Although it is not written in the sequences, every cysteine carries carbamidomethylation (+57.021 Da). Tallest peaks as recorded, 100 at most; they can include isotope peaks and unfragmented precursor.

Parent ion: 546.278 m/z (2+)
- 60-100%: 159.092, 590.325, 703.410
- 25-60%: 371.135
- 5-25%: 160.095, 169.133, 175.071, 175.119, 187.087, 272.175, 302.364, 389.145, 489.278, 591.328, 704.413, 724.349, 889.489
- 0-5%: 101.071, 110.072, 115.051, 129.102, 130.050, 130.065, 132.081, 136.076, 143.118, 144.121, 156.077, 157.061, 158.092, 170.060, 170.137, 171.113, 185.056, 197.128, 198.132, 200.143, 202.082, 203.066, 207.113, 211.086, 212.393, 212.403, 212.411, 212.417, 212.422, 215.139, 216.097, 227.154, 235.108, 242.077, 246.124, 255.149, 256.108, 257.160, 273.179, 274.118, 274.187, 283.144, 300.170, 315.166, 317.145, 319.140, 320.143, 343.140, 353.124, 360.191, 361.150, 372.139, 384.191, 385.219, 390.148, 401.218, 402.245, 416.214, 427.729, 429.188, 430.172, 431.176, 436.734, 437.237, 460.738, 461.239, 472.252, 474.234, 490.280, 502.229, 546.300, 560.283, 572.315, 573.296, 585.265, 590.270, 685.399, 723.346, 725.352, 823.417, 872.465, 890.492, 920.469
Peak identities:
y(1)	175.119
y(2)	274.187
y(3)	402.245
y(4)	489.278
y(5)	590.325
y(6)	703.410
y(7)	889.489
b(2)	203.066
b(3)	389.145
b(4)	502.229
y(1)-NH3	158.092
y(2)-NH3	257.160
y(3)-NH3	385.219
y(4)-NH3	472.252
y(5)-H2O	572.315
y(5)-NH3	573.296
y(6)-H2O	685.399
y(7)-NH3	872.465
y(7)-NH3^2	436.734
b(2)-H2O	185.056
b(3)-H2O	371.135
b(5)-H2O	585.265
a(2)	175.071
a(3)	361.150
a(4)	474.234
int. IT-H2O	197.128
int. IT	215.139
int. SQ	216.097
int. SW-CO	246.124
int. SW-H2O	256.108
int. WI-CO	272.175
int. SW	274.118
int. WI	300.170
int. SQV	315.166
int. TSQ	317.145
int. WIT	401.218
int. TSQV	416.214
imm. Q	101.071
imm. W	159.092
imm. W M+1	160.095
int. IT-H2O M+1	198.132
int. WI-CO M+1	273.179
b(3)-H2O M+1	372.139
b(3) M+1	390.148
y(7)-NH3^2 M+1	437.237
y(4) M+1	490.280
y(5) M+1	591.328
y(6) M+1	704.413
y(7) M+1	890.492
Possible identities:
1. DSWITSQVR [99%]
Molecular formula: C47H74N14O16
Calculated mass: 1090.5407 Da
Share of listed intensity explained: 80%
Bond coverage: 7 of 8
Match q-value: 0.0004
Order taken from the database: D1-S2

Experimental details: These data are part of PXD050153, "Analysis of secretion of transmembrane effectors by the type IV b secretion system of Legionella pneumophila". The sample was obtained from Legionella pneumophila. Enzymatic digestion was performed using trypsin. Mass spectrometer: Q Exactive. Fragmentation method: HCD.